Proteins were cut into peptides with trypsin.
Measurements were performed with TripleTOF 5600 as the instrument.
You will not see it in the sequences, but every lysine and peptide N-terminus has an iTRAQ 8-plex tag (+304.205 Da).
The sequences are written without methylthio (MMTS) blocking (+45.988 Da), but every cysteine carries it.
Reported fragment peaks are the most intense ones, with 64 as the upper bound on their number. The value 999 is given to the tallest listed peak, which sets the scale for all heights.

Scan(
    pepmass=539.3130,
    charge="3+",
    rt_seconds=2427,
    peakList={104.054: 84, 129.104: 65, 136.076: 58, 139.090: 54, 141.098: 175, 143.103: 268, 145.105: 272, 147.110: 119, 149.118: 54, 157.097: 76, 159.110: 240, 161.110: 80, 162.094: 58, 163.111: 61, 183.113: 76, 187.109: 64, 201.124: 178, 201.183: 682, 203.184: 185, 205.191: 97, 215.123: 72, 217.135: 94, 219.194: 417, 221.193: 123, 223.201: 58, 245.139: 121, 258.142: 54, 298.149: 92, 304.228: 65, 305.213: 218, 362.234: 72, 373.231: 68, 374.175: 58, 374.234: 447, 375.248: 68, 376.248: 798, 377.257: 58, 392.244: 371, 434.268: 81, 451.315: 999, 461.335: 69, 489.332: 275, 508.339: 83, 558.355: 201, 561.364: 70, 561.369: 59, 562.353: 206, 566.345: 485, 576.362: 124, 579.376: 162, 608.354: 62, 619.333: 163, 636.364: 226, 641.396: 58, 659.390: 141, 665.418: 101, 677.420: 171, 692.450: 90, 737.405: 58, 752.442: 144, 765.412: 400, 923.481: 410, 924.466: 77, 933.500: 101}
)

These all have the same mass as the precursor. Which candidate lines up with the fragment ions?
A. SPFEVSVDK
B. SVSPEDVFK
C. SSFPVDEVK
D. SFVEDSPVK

Best fit: A
The matched b and y ions number 7 for A, 2 for B, 2 for C and 2 for D.

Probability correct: 98%
Fragment matches:
305.21 → whole tag
392.24 → b1
451.32 → y1
566.35 → y2
636.36 → b3
665.42 → y3
752.44 → y4
765.41 → b4
933.50 → b6-H2O